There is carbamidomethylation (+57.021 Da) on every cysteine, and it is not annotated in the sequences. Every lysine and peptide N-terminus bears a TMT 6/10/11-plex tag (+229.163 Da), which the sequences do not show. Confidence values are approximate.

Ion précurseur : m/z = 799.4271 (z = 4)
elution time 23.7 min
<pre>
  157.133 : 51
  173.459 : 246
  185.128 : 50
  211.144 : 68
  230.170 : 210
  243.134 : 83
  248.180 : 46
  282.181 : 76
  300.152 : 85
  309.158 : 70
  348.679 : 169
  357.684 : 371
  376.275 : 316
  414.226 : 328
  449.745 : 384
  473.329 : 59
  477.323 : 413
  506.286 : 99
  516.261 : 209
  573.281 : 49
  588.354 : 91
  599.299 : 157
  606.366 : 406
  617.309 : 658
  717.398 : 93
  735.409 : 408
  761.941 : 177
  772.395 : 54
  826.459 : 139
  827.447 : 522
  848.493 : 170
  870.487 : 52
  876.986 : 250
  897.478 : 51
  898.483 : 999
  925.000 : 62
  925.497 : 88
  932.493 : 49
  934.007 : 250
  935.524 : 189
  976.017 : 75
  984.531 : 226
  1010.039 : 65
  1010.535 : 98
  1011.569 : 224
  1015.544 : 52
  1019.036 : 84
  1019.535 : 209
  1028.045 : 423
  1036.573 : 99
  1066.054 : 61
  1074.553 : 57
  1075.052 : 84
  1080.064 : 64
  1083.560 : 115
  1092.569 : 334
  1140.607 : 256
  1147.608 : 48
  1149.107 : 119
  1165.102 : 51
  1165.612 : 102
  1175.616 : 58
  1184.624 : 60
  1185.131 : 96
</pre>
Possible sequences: {"GNDTPLALESTNTEKETSLEETK": "99%"}
Mods: only the fixed ones
Chemical formula: C127[13C]12H231N30[15N]3O51
Calculated monoisotopic mass: 3193.6810 Da
Matched intensity: 77%
Source protein: E3 ubiquitin-protein ligase HUWE1 (HUWE1, Q7Z6Z7)
Protein positions: 1719-1741
Precursor neutral mass: 3193.679 Da
Residues whose order the peaks leave open: G1-D3, P5-L6
Peak labels: internal LA-CO (157.133), internal LA (185.128), internal PL (211.144), intact tag (230.170), internal LE (243.134), internal PLA (282.181), y1 (376.275), y2 (477.323), b3 (516.261), y3-H2O (588.354), b4-H2O (599.299), y3 (606.366), b4 (617.309), y4-H2O (717.398), y4 (735.409), y9++ (761.941), y10++ (826.459), b6 (827.447), y5 (848.493), a7 (870.487), y11++ (876.986), b7 (898.483), y12-H2O++ (925.000), y12-NH3++ (925.497), y12++ (934.007), y6 (935.524), y13-NH3++ (976.017), y13++ (984.531), b8 (1011.569), b15++ (1015.544), y14-H2O++ (1019.036), y14++ (1028.045), y7 (1036.573), b16++ (1080.064), y15-H2O++ (1083.560), y15++ (1092.569), b9 (1140.607), y8-H2O (1147.608), y16++ (1149.107), b18-H2O++ (1165.102), y8 (1165.612), y17-H2O++ (1175.616), y17++ (1184.624), y17++ isotope (1185.131)

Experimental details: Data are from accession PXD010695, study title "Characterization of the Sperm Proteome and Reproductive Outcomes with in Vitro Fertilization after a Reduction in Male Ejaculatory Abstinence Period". The biological source of the sample is Homo sapiens. The study asks why semen from a short ejaculatory abstinence gives better sperm quality and IVF outcomes. Normal men gave a semen sample after 3–7 days of abstinence and a second one after 1–3 hours, and sperm proteomes and protein lysine modifications were compared between the two abstinence periods. Sample details: material: sperm from semen; clinical group: normal. enzyme=trypsin. Data were collected with HCD fragmentation on Orbitrap Fusion.